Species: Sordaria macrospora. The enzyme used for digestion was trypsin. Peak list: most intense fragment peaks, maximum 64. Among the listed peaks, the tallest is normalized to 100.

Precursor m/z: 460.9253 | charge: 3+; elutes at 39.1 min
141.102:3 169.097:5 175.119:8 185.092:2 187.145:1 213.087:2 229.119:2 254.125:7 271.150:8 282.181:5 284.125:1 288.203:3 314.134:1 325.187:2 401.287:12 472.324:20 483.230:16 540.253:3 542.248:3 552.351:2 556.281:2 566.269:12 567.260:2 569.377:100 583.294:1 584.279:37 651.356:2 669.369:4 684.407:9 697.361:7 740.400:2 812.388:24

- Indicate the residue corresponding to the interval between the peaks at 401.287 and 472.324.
  Gap: 71.037 | Match: alanine (A) | Residue mass: 71.037

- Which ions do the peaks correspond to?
  141.10 internal PA-28; 169.10 internal PA; 175.12 y1; 185.09 internal PD-28; 213.09 internal PD; 229.12 internal LD; 254.13 b2-17; 271.15 b2; 282.18 internal PAL; 284.13 internal DPA; 288.20 y2; 314.13 internal PDT; 401.29 y3; 472.32 y4; 483.23 b4; 542.25 internal PDTLD; 552.35 y5-17; 556.28 a5; 566.27 b5-18; 569.38 y5; 584.28 b5; 669.37 a6; 684.41 y6; 697.36 b6; 812.39 b7

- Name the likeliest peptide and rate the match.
  NRPDTLDPALLR
Reliability: 99%

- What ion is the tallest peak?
  For m/z 569.377, the assignment is y5: the last 5 residues (PALLR), charge 1+.

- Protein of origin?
  AAA+ ATPase domain-containing protein (SMACR_00315, A0A8S9A1C7), residues 281 to 292.